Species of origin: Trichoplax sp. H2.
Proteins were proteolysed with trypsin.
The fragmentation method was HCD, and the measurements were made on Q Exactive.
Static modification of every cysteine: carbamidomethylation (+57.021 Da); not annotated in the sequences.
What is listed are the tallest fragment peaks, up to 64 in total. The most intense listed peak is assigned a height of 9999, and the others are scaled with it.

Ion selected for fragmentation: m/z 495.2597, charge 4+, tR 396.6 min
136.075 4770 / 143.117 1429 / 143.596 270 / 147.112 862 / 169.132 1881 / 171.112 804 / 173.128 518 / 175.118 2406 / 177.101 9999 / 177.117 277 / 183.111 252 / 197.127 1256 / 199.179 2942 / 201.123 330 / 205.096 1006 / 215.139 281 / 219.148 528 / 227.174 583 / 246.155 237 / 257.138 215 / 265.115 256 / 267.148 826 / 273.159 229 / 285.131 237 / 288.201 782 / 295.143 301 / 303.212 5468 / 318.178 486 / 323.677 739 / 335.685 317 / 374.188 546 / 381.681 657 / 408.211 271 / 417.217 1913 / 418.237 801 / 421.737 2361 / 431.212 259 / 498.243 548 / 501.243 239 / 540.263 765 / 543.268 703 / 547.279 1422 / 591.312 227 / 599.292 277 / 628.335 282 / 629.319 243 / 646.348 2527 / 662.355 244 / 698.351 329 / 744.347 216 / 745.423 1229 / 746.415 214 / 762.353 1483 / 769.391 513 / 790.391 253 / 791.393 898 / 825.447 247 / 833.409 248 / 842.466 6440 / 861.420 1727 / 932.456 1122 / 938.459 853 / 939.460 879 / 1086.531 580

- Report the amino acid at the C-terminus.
  R = arginine.

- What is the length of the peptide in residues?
  The peptide is 17 residues long.

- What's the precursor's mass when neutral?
  First m/z − 1.00728, then × 4: 1977.010 Da.

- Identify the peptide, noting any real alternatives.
    GFYTVHFNVAPVVEDKR (confidence 99%)

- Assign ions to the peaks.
  136.075 is imm Y; 143.117 is int VA-28; 143.596 is y2-17^2; 169.132 is int PV-28; 171.112 is int VA; 173.128 is int TV-28; 175.118 is y1; 177.101 is a2; 183.111 is int TV-18; 197.127 is int PV; 201.123 is int TV; 205.096 is b2; 257.138 is int HF-28; 265.115 is int YT; 285.131 is int HF; 303.212 is y2; 323.677 is y5^2; 418.237 is y3; 421.737 is y7^2; 498.243 is int VHFN; 501.243 is int YTVH; 540.263 is int PVVED; 547.279 is y4; 628.335 is y5-18; 629.319 is y5-17; 646.348 is y5; 745.423 is y6; 825.447 is y7-17; 842.466 is y7

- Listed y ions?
  y1, y2, y3, y4, y5, y6 and y7.

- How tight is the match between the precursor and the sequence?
  Taking 495.2600 as the calculated m/z, the error equals -0.6 ppm.

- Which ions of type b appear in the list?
  b2.